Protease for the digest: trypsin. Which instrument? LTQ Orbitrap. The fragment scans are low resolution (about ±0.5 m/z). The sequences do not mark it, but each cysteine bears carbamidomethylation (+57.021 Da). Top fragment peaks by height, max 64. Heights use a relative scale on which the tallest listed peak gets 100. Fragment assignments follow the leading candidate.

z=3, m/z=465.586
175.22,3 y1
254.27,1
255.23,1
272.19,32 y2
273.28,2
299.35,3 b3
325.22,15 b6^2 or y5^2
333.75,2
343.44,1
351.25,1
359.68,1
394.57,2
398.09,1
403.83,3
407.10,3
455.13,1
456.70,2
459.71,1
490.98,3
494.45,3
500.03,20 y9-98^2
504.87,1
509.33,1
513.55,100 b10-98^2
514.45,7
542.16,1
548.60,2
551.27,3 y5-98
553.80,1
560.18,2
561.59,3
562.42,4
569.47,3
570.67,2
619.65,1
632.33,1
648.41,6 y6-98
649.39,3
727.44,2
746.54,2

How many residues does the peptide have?
Residue count: 12.

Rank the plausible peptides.
AARPPRPPLS(+79.97)PR - very strong, 99%

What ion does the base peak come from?
Ion b10-98^2 is the peak at m/z 513.55: the first 10 residues (AARPPRPPLS), charge 2+ after loss of phosphoric acid.

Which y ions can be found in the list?
y1 and y2.

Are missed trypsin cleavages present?
None were missed.

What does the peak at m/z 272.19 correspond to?
The signal at m/z 272.19 corresponds to y2, namely the last 2 residues (PR), charge 1+.